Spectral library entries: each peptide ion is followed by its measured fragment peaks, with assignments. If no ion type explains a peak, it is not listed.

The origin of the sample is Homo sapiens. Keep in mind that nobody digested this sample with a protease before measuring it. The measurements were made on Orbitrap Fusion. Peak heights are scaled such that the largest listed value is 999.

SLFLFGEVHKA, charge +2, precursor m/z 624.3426
[120.081] 655 imm F | [173.129] 455 a2 | [201.124] 545 b2 | [218.150] 110 y2 | [266.162] 171 HK internal |
[348.194] 478 b3 | [355.210] 366 y3 | [640.344] 372 y6 | [787.413] 999 y7 | [900.499] 342 y8 |
[1047.567] 182 y9
Conf.: 99%

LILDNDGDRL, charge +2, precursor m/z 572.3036
[132.102] 11 y1 | [199.180] 398 a2 | [201.123] 25 LD-CO internal | [227.175] 119 b2 | [229.119] 16 LD internal |
[288.203] 70 y2 | [460.251] 208 y4 | [575.277] 37 y5 | [672.292] 23 y6-NH3 | [689.320] 282 y6 |
[786.337] 28 y7-H2O | [787.319] 31 y7-NH3 | [804.347] 473 y7 | [899.418] 23 y8-H2O | [900.408] 41 y8-NH3 |
[917.429] 999 y8 | [1030.516] 74 y9
Conf.: 99%

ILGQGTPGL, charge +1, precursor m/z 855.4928
[171.113] 58 y2-H2O | [199.180] 177 a2 | [227.175] 199 b2 | [243.109] 68 GQG internal | [269.124] 94 QGT-H2O internal |
[284.196] 52 b3 | [286.176] 999 y3 | [287.135] 50 QGT internal | [299.171] 180 LGQ internal | [344.156] 102 GQGT internal |
[356.192] 78 LGQG internal | [369.212] 45 y4-H2O | [387.223] 166 y4 | [412.254] 50 b4 | [426.234] 149 y5-H2O |
[542.329] 89 a6 | [552.314] 231 b6-H2O | [570.321] 69 b6 | [724.399] 37 b8 | [837.480] 66 parent-H2O
Conf.: 95%

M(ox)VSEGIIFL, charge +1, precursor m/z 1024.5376
[219.116] 898 a2 | [247.111] 924 b2 | [256.092] 122 SEG-H2O internal | [270.144] 119 b3-CH4SO | [274.103] 619 SEG internal |
[279.171] 211 y2 | [334.144] 373 b3 | [387.188] 371 SEGI internal | [445.175] 291 b4-H2O | [456.210] 319 b5-CH4SO |
[463.186] 278 b4 | [502.196] 279 b5-H2O | [520.207] 999 b5 | [569.293] 653 b6-CH4SO | [605.298] 765 a6 |
[615.280] 264 b6-H2O | [633.290] 563 b6 | [682.377] 229 b7-CH4SO
Conf.: 99%

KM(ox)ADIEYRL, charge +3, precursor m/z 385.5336
[112.086] 34 imm R-NH3 | [136.075] 178 imm Y | [212.139] 104 b2-CH4SO | [219.079] 121 M(ox)A internal | [259.111] 32 b2-NH3 |
[271.176] 152 y2-NH3 | [276.137] 69 b2 | [283.176] 49 b3-CH4SO | [288.202] 155 y2 | [320.171] 81 YR internal |
[334.106] 134 M(ox)AD internal | [347.174] 92 b3 | [398.203] 356 b4-CH4SO | [431.202] 132 EYR-H2O internal | [434.240] 26 y3-NH3 |
[444.191] 60 b4-H2O | [445.175] 51 b4-NH3 | [449.214] 394 EYR internal | [451.266] 999 y3 | [462.201] 523 b4 |
[511.287] 85 b5-CH4SO | [547.291] 59 a5 | [562.297] 482 y4-H2O | [575.284] 97 b5 | [580.308] 520 y4
Conf.: 99%

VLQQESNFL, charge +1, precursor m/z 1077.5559
[185.165] 552 a2 | [213.159] 731 b2 | [279.170] 267 y2 | [341.218] 999 b3 | [452.250] 228 b4-NH3 |
[469.275] 401 b4 | [570.326] 270 a5 | [598.320] 614 b5 | [685.349] 354 b6 | [719.333] 351 y6-H2O |
[720.318] 315 y6-NH3 | [847.394] 534 y7-H2O
Conf.: 99%